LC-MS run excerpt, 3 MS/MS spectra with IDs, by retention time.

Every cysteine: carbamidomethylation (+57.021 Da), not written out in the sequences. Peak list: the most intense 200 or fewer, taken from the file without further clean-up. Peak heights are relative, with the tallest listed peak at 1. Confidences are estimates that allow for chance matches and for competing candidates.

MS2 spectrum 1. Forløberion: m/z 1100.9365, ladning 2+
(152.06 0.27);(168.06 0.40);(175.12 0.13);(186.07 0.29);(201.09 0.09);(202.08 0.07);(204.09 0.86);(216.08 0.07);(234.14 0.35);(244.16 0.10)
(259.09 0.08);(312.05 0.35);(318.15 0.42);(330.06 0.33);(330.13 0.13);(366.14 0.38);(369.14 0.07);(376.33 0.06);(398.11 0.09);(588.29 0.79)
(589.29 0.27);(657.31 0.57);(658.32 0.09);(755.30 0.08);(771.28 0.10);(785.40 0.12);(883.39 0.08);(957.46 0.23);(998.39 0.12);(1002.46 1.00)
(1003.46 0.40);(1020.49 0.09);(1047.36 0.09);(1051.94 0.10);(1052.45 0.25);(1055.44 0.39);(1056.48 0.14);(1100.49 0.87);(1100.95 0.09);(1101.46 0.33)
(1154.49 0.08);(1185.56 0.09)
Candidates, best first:
#1 AEEEGGSEEEVGDKS[Phospho]PQESK - highly likely, 90%
Assignments: 234.14 [y2 +SK]; 588.29 [y5 +PQE]; 755.30 [y6 +S[Phospho]]; 883.39 [y7 +K]; 998.39 [y8 +D]; 1055.44 [y9 +G]; 1154.49 [y10 +V]; 201.09 [b2 +AE]; 330.13 [b3 +E]; 1047.36 [b10]; 657.31 [y6-H3PO4]; 785.40 [y7-H3PO4]; 957.46 [y9-H3PO4]; 1185.56 [y11-H3PO4]; 771.28 [b8-H2O]; 1051.94 [precursor-H3PO4^2+]; 202.08 [int GGS]; 589.29 [y5 iso1]; 658.32 [y6-H3PO4 iso1]

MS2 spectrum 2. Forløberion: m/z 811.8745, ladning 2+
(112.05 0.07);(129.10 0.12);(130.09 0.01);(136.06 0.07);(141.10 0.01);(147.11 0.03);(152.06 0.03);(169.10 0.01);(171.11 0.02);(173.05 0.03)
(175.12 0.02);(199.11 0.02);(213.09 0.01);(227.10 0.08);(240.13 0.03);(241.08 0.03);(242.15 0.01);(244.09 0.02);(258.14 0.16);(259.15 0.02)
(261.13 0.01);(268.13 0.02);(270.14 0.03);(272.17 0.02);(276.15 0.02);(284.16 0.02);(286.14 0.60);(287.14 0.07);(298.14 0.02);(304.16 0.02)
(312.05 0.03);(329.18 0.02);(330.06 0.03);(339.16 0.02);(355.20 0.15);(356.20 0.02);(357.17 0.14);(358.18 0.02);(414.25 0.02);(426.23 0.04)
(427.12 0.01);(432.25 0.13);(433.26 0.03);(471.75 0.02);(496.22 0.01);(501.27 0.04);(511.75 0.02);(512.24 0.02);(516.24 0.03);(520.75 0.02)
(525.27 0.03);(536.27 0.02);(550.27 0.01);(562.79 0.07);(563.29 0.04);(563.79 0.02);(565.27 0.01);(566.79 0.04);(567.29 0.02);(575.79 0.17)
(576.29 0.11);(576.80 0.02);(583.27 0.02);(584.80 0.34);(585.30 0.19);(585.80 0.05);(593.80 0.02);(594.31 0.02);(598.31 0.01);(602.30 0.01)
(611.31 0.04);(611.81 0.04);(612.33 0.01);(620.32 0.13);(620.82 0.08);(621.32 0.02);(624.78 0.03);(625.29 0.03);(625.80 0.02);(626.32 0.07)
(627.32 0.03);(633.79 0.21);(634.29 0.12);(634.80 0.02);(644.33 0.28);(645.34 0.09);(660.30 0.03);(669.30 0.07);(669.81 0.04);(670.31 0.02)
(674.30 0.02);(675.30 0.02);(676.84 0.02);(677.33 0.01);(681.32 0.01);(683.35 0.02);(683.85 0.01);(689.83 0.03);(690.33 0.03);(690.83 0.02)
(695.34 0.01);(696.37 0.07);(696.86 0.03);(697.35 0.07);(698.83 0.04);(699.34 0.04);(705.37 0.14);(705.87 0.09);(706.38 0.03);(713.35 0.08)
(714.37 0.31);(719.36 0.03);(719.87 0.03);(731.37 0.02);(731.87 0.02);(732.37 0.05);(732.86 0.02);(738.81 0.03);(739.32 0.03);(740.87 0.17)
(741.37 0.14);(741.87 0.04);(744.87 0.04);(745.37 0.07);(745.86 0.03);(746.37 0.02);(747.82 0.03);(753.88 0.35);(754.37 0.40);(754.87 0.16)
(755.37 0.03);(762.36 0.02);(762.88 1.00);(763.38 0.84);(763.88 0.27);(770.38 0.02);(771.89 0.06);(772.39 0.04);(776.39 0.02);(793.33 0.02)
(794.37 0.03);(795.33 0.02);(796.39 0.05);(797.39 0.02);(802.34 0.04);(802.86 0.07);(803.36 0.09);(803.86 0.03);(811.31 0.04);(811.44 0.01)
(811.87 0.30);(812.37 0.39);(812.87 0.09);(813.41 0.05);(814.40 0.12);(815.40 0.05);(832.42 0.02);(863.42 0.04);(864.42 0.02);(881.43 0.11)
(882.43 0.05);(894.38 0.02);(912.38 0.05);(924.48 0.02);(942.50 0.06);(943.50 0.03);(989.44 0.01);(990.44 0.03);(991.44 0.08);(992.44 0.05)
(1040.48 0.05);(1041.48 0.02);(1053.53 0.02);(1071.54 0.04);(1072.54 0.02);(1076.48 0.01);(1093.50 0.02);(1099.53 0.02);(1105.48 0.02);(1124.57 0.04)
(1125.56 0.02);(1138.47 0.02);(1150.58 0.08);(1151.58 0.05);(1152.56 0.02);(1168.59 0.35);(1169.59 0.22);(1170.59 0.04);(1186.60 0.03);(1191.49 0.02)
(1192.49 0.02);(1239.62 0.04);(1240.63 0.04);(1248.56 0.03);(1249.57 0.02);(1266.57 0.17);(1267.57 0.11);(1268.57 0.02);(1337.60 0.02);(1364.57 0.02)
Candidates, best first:
#1 DGLAPEKTS[Phospho]PDREK - almost certain, 98%
Assignments: 147.11 [y1 +K]; 276.15 [y2 +E]; 432.25 [y3 +R]; 644.33 [y5 +PD]; 912.38 [y7 +TS[Phospho]]; 1040.48 [y8 +K]; 1266.57 [y10 +PE]; 633.79 [y10^2+]; 1337.60 [y11 +A]; 669.30 [y11^2+]; 173.05 [b2 +DG]; 286.14 [b3 +L]; 357.17 [b4 +A]; 583.27 [b6 +PE]; 1191.49 [b11]; 674.30 [b12^2+ +R]; 738.81 [b13^2+ +E]; 129.10 [y1-H2O]; 130.09 [y1-NH3]; 414.25 [y3-H2O]; 626.32 [y5-H2O]; 713.35 [y6-H3PO4]; 814.40 [y7-H3PO4]; 942.50 [y8-H3PO4]; 471.75 [y8-H3PO4^2+]; 1071.54 [y9-H3PO4]; 536.27 [y9-H3PO4^2+]; 1168.59 [y10-H3PO4]; 1248.56 [y10-H2O]; 584.80 [y10-H3PO4^2+]; 624.78 [y10-H2O^2+]; 1239.62 [y11-H3PO4]; 620.32 [y11-H3PO4^2+]; 660.30 [y11-H2O^2+]; 705.37 [y13-H3PO4^2+]; 268.13 [b3-H2O]; 339.16 [b4-H2O]; 881.43 [b9-H3PO4]; 1093.50 [b11-H3PO4]; 689.83 [b13-H3PO4^2+]; 258.14 [a3]; 329.18 [a4]; 762.88 [precursor-H3PO4^2+]; 802.86 [precursor-H2O^2+]; 803.36 [precursor-NH3^2+]; 811.87 [precursor^2+]; 141.10 [int AP-CO]; 169.10 [int AP]; 171.11 [int GL]; 199.11 [int PE-CO]; 213.09 [int PD]; 227.10 [int PE]; 242.15 [int GLA]; 298.14 [int APE]; 355.20 [int PEK]; 426.23 [int APEK]; 259.15 [a3 iso1]; 287.14 [b3 iso1]; 356.20 [int PEK iso1]; 358.18 [b4 iso1]; 433.26 [y3 iso1]; 585.30 [y10-H3PO4^2+ iso1]; 585.80 [y10-H3PO4^2+ iso2]; 620.82 [y11-H3PO4^2+ iso1]; 621.32 [y11-H3PO4^2+ iso2]; 625.29 [y10-H2O^2+ iso1]; 627.32 [y5-H2O iso1]; 634.29 [y10^2+ iso1]; 645.34 [y5 iso1]; 669.81 [y11^2+ iso1]; 670.31 [y11^2+ iso2]; 690.33 [b13-H3PO4^2+ iso1]; 690.83 [b13-H3PO4^2+ iso2]; 705.87 [y13-H3PO4^2+ iso1]; 706.38 [y13-H3PO4^2+ iso2]; 739.32 [b13^2+ iso1]; 763.38 [precursor-H3PO4^2+ iso1]; 763.88 [precursor-H3PO4^2+ iso2]; 803.86 [precursor-NH3^2+ iso1]; 812.37 [precursor^2+ iso1]; 812.87 [precursor^2+ iso2]; 815.40 [y7-H3PO4 iso1]; 882.43 [b9-H3PO4 iso1]; 943.50 [y8-H3PO4 iso1]; 1041.48 [y8 iso1]; 1072.54 [y9-H3PO4 iso1]; 1169.59 [y10-H3PO4 iso1]; 1170.59 [y10-H3PO4 iso2]; 1192.49 [b11 iso1]; 1240.63 [y11-H3PO4 iso1]; 1249.57 [y10-H2O iso1]; 1267.57 [y10 iso1]; 1268.57 [y10 iso2]

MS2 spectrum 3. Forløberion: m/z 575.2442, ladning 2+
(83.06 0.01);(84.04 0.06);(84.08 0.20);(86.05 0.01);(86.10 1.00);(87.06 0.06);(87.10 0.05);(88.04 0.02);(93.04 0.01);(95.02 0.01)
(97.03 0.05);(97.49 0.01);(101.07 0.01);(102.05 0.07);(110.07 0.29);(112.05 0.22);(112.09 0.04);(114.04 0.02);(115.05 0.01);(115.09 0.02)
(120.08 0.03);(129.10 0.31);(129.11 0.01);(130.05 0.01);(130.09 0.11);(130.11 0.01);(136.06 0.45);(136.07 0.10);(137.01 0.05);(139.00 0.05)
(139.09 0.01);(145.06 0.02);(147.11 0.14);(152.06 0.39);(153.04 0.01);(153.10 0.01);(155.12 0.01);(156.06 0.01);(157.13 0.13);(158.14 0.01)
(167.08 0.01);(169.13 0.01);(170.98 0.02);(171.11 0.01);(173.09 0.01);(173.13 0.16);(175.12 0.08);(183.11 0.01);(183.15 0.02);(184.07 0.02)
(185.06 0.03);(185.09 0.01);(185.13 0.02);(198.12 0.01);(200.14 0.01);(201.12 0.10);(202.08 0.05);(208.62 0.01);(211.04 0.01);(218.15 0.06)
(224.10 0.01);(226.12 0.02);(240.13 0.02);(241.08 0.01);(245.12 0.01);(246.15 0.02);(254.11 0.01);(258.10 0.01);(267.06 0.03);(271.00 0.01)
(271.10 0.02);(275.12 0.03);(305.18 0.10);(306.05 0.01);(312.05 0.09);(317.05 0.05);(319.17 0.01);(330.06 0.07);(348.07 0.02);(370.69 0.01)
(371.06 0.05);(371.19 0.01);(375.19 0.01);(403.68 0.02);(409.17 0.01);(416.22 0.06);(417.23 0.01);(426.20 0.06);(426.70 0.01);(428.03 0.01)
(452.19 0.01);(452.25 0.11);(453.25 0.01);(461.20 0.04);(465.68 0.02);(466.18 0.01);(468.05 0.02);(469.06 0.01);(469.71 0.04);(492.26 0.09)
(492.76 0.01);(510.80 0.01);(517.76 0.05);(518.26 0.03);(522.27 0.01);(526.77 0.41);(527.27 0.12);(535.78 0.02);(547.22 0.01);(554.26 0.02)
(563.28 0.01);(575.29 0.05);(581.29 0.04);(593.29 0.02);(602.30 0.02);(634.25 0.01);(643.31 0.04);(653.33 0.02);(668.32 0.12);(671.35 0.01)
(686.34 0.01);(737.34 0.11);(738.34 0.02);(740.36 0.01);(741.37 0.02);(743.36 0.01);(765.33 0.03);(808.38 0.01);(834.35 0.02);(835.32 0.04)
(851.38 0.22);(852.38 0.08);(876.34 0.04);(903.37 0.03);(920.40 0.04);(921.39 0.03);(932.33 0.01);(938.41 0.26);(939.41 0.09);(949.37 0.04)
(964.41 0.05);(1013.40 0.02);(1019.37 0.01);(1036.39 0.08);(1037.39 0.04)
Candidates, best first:
#1 ISNS[Phospho]SEFSAK - almost certain, 99%
Assignments: 147.11 [y1 +K]; 218.15 [y2 +A]; 305.18 [y3 +S]; 452.25 [y4 +F]; 581.29 [y5 +E]; 668.32 [y6 +S]; 835.32 [y7 +S[Phospho]]; 949.37 [y8 +N]; 1036.39 [y9 +S]; 201.12 [b2 +IS]; 932.33 [b8]; 129.10 [y1-H2O]; 130.09 [y1-NH3]; 200.14 [y2-H2O]; 563.28 [y5-H2O]; 737.34 [y7-H3PO4]; 851.38 [y8-H3PO4]; 426.20 [y8-H3PO4^2+]; 938.41 [y9-H3PO4]; 1019.37 [y9-NH3]; 469.71 [y9-H3PO4^2+]; 183.11 [b2-H2O]; 834.35 [b8-H3PO4]; 173.13 [a2]; 84.04 [imm. E-H2O]; 84.08 [imm. K-NH3]; 86.10 [imm. L/I]; 87.06 [imm. N]; 102.05 [imm. E]; 120.08 [imm. F]; 87.10 [imm. L/I iso1]; 426.70 [y8-H3PO4^2+ iso1]; 453.25 [y4 iso1]; 738.34 [y7-H3PO4 iso1]; 852.38 [y8-H3PO4 iso1]; 939.41 [y9-H3PO4 iso1]; 1037.39 [y9 iso1]

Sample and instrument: The study's record names Macaca mulatta and Rattus norvegicus. Digest: trypsin. Acquired on Q Exactive.